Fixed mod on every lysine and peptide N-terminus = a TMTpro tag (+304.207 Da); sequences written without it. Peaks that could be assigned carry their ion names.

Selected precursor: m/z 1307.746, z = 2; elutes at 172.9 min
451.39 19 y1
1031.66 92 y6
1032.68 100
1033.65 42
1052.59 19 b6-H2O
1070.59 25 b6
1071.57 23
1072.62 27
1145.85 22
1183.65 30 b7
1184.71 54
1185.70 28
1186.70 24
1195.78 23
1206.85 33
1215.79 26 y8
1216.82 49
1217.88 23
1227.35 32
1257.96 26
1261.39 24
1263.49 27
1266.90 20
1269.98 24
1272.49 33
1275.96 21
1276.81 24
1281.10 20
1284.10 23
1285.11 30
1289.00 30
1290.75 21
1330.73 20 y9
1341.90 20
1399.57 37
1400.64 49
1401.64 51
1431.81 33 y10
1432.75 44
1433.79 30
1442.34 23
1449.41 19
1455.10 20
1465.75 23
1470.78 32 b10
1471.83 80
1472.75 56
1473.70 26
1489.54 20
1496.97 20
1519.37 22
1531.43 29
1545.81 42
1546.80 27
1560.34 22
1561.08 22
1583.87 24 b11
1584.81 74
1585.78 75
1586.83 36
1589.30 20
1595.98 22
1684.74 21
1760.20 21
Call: SFWMTLLTDALPLLEQK - probable, 90%
PTMs: only the fixed ones
Monoisotopic mass: 2613.4737 Da
Bond coverage: 7 of 16
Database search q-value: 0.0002
Precursor neutral mass: 2613.477 Da

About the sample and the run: The sample comes from Homo sapiens. Sample details: strain: HEK293T; material: cultured cells; extract: AHA-labelled newly synthesized proteins, streptavidin enrichment. Proteolysis: trypsin. MS instrument: Orbitrap Fusion Lumos | fragmentation: CID. The fragment scans are low resolution (about ±0.5 m/z).